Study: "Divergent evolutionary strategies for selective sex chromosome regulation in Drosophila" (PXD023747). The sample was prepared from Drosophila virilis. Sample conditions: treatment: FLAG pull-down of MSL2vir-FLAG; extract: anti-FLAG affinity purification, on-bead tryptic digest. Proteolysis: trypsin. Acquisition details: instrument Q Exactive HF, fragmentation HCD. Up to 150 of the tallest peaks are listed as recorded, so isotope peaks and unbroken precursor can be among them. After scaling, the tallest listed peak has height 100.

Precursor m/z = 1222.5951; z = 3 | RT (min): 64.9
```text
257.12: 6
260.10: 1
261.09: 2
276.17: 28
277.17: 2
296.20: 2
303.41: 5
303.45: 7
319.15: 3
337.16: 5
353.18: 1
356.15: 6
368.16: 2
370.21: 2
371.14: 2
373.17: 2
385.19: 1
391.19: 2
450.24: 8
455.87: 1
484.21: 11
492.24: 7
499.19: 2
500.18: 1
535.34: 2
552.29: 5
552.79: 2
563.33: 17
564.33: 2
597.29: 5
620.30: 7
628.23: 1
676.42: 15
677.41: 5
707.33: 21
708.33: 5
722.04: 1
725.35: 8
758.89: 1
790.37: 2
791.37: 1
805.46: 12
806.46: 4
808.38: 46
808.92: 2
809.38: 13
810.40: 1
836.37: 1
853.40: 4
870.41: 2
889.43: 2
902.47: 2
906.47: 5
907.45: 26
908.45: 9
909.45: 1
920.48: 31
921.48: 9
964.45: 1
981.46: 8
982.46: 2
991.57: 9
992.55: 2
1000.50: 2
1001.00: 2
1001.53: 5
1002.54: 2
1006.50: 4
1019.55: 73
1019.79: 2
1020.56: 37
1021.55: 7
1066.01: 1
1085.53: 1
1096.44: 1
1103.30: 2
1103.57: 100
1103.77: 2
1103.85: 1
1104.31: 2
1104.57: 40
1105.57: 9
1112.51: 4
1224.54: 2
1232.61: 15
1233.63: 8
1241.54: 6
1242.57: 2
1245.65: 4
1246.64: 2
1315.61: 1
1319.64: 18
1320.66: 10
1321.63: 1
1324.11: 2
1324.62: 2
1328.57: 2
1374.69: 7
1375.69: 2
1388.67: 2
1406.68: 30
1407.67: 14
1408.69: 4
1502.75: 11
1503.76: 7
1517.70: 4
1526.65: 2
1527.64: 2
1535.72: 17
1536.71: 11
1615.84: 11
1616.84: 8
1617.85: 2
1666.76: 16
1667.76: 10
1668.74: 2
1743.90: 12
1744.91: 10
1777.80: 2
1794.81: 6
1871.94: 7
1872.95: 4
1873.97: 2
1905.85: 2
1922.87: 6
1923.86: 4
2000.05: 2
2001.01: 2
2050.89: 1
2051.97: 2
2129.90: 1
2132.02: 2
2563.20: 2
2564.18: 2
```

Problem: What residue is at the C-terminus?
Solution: That is arginine (R).

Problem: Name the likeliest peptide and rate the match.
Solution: HAQLLLEDVPEEQLQQQMESSEPVVTSQTDTR 99%

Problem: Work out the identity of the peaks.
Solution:
* 257.12 = int. QQ
* 260.10 = int. QM
* 261.09 = int. ME
* 276.17 = y2
* 277.17 = y2 isotope
* 296.20 = int. PVV
* 319.15 = b3-H2O
* 337.16 = b3
* 356.15 = int. PEE
* 370.21 = int. QLQ
* 385.19 = int. QQQ
* 391.19 = y3
* 450.24 = b4
* 484.21 = int. PEEQ
* 492.24 = y4
* 535.34 = a5
* 552.29 = y10 2+
* 552.79 = y10 2+ isotope
* 563.33 = b5
* 564.33 = b5 isotope
* 597.29 = int. PEEQL
* 620.30 = y5
* 676.42 = b6
* 707.33 = y6
* 708.33 = y6 isotope
* 725.35 = int. PEEQLQ
* 790.37 = y7-H2O
* 791.37 = y7-H2O isotope
* 805.46 = b7
* 808.38 = y7
* 809.38 = y7 isotope
* 889.43 = y8-H2O
* 902.47 = b8-H2O
* 907.45 = y8
* 908.45 = y8 isotope
* 909.45 = y8 2nd isotope
* 920.48 = b8
* 921.48 = b8 isotope
* 1000.50 = b17 2+
* 1001.00 = b17 2+ isotope
* 1001.53 = b9-H2O
* 1002.54 = b9-H2O isotope
* 1006.50 = y9
* 1019.55 = b9
* 1020.56 = b9 isotope
* 1021.55 = b9 2nd isotope
* 1103.57 = y10
* 1232.61 = y11
* 1233.63 = y11 isotope
* 1245.65 = b11
* 1246.64 = b11 isotope
* 1315.61 = y23-NH3 2+
* 1319.64 = y12
* 1321.63 = b23-H2O 2+
* 1324.11 = y23 2+
* 1324.62 = y23 2+ isotope
* 1374.69 = b12
* 1375.69 = b12 isotope
* 1388.67 = y13-H2O
* 1406.68 = y13
* 1407.67 = y13 isotope
* 1502.75 = b13
* 1503.76 = b13 isotope
* 1517.70 = y14-H2O
* 1535.72 = y14
* 1536.71 = y14 isotope
* 1615.84 = b14
* 1616.84 = b14 isotope
* 1617.85 = b14 2nd isotope
* 1666.76 = y15
* 1667.76 = y15 isotope
* 1743.90 = b15
* 1744.91 = b15 isotope
* 1777.80 = y16-NH3
* 1794.81 = y16
* 1871.94 = b16
* 1872.95 = b16 isotope
* 1873.97 = b16 2nd isotope
* 1905.85 = y17-NH3
* 1922.87 = y17
* 1923.86 = y17 isotope
* 2563.20 = b22